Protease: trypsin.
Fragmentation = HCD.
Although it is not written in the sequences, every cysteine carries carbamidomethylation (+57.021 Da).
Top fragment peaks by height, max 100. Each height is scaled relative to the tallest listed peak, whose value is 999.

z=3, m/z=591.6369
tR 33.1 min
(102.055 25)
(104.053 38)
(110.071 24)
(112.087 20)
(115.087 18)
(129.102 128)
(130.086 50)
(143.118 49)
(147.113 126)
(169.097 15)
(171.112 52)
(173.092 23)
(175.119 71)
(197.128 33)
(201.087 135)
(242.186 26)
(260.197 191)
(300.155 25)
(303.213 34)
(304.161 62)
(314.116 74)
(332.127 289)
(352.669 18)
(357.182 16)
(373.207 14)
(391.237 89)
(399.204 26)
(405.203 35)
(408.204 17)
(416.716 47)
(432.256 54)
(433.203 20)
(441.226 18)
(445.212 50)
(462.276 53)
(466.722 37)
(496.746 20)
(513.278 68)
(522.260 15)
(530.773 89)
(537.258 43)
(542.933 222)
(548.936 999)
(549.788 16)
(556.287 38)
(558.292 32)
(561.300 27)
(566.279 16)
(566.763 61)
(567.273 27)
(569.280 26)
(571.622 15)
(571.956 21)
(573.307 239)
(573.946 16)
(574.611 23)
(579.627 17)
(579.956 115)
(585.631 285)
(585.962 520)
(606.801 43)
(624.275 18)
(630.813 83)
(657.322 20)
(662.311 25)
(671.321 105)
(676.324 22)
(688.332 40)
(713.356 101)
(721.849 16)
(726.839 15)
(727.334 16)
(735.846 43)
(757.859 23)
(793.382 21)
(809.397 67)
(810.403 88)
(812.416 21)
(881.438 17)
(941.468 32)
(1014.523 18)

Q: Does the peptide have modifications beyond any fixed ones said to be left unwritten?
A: None to report.

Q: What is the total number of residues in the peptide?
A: It contains 14 residues.

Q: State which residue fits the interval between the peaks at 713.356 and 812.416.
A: Difference 99.060, in line with valine (V) (residue mass 99.068).

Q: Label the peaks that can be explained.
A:
- 102.055: imm E
- 112.087: imm R-NH3
- 129.102: y1-H2O
- 130.086: y1-NH3
- 147.113: y1
- 300.155: internal AEV
- 303.213: y2
- 357.182: b6 2+
- 408.204: y6-NH3 2+
- 416.716: y6 2+
- 432.256: y3
- 513.278: b4
- 522.260: y8-NH3 2+
- 530.773: y8 2+
- 561.300: y4
- 585.631: prec-H2O 3+
- 585.962: prec-NH3 3+
- 606.801: b10 2+
- 630.813: y10 2+
- 662.311: b11-H2O 2+
- 671.321: b11 2+
- 676.324: y5
- 688.332: y11 2+
- 713.356: b6
- 726.839: b12-H2O 2+
- 727.334: b12-NH3 2+
- 735.846: b12 2+
- 757.859: y12-NH3 2+
- 812.416: b7
- 941.468: b8

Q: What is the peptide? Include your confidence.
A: {"QLRDAEVERDEERK": "99%"}

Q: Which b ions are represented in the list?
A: b4, b6, b7, b8, b10, b11 and b12.